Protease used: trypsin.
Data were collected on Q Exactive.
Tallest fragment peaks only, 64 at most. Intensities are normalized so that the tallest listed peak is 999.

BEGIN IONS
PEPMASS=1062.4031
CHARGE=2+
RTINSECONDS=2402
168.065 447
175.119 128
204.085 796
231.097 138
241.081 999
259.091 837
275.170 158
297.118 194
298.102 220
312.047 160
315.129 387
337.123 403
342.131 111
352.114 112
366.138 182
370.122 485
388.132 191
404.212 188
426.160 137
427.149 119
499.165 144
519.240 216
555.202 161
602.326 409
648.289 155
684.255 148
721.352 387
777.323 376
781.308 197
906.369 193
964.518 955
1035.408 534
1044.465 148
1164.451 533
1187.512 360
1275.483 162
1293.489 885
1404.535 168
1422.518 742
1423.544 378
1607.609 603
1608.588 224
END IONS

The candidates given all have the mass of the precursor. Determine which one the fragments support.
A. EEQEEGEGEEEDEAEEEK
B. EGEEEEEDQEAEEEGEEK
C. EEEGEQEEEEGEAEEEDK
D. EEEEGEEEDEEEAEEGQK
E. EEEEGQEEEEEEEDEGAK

Option E. b and y ions matched in the spectrum: 4 for A, 0 for B, 7 for C, 4 for D and 12 for E.

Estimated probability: 99%
Matched peaks:
231.097 → a2
241.081 → b2-18
259.091 → b2
275.170 → y3
297.118 → EGQ-18 internal
315.129 → EGQ internal
370.122 → b3-18
388.132 → b3
404.212 → y4
499.165 → b4-18
519.240 → y5
777.323 → y7
906.369 → y8
1035.408 → y9
1164.451 → y10
1275.483 → y11-18
1293.489 → y11
1404.535 → y12-18
1422.518 → y12
1607.609 → y14